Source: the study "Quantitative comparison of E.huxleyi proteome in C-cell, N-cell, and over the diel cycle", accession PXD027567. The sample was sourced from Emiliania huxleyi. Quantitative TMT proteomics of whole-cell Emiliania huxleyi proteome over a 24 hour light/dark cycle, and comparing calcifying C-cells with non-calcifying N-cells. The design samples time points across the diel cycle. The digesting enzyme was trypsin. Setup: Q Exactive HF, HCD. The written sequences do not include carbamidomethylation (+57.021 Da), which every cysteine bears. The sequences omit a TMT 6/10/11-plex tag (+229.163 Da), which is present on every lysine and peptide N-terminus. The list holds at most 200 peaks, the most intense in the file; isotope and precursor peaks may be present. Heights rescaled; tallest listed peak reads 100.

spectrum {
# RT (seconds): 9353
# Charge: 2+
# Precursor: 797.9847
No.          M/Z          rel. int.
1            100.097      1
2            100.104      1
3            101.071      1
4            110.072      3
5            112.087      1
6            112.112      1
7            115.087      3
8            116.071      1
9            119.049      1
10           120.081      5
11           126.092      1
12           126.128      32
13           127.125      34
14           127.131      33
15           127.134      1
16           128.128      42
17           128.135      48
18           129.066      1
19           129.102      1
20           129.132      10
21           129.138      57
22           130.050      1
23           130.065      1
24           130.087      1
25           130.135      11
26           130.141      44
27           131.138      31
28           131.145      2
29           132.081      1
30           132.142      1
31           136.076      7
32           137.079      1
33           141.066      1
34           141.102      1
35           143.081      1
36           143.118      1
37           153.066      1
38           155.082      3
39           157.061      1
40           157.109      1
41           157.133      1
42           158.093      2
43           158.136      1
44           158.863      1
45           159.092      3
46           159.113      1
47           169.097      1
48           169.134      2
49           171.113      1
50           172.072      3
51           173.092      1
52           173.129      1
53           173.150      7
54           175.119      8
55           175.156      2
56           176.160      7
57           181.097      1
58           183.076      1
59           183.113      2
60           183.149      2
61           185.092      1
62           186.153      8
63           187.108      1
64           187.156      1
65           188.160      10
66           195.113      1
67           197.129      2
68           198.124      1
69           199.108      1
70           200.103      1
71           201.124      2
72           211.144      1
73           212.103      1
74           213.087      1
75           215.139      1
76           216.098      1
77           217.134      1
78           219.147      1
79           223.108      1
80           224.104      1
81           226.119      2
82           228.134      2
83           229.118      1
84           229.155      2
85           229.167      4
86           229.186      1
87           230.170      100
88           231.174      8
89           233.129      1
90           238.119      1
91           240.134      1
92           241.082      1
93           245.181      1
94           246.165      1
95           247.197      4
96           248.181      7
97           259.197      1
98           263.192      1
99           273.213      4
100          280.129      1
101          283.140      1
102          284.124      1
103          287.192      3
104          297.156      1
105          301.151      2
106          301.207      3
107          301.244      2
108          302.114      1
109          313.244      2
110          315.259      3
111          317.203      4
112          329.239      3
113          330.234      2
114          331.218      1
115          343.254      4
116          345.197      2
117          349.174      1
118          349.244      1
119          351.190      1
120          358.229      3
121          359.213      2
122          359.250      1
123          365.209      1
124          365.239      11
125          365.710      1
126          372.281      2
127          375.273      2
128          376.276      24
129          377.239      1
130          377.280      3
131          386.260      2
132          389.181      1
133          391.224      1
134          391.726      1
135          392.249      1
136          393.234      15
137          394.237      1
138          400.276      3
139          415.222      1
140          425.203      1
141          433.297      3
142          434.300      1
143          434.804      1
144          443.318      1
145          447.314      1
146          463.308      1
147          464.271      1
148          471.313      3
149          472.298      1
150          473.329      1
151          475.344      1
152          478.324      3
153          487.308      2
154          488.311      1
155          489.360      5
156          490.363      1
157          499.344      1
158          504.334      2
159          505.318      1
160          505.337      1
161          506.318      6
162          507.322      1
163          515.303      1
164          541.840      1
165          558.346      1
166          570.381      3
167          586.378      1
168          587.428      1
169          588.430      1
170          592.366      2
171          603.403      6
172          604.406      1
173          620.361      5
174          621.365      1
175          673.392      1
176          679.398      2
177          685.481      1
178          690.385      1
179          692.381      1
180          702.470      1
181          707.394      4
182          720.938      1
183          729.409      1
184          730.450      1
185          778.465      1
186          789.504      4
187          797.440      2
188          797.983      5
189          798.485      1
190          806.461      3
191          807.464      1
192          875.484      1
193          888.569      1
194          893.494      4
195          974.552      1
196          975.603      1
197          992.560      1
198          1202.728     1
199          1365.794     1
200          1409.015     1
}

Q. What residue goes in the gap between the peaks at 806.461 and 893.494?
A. Gap: 87.033 | Match: serine (S) | Residue mass: 87.032

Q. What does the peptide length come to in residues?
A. Its length is 10 residues.

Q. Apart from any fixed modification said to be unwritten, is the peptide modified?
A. None.

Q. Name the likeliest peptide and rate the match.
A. YLNSVSVNLK (very strong)

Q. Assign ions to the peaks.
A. 126.13: tag reporter, 127.13: tag reporter, 127.13: tag reporter, 127.13: tag reporter, 128.13: tag reporter, 128.14: tag reporter, 129.13: tag reporter, 129.14: tag reporter, 130.14: tag reporter, 130.14: tag reporter, 131.14: tag reporter, 131.15: tag reporter, 132.14: tag reporter isotope, 136.08: immonium Y, 137.08: immonium Y isotope, 230.17: tag ion, 231.17: tag ion isotope, 283.14: int. NSV-H2O, 301.15: int. NSV, 359.25: y1-NH3+, 365.24: a1+, 376.28: y1+, 377.28: y1+ isotope, 393.23: b1+, 394.24: b1+ isotope, 478.32: a2+, 489.36: y2+, 490.36: y2+ isotope, 506.32: b2+, 507.32: b2+ isotope, 586.38: y3-NH3+, 592.37: a3+, 603.40: y3+, 604.41: y3+ isotope, 620.36: b3+, 621.37: b3+ isotope, 679.40: a4+, 702.47: y4+, 707.39: b4+, 778.47: a5+, 789.50: y5+, 797.98: precursor++, 798.49: precursor++ isotope, 806.46: b5+, 807.46: b5+ isotope, 875.48: b6-H2O+, 888.57: y6+, 893.49: b6+, 974.55: b7-H2O+, 975.60: y7+, 992.56: b7+, 1202.73: y9+

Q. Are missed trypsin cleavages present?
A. Zero.

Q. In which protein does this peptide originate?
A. Sigma 54 modulation/S30EA ribosomal protein C-terminal domain-containing protein (EMIHUDRAFT_439209, R1B4B9), residues 50 to 59.

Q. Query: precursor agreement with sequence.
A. Computed m/z 797.9821, giving +3.3 ppm error.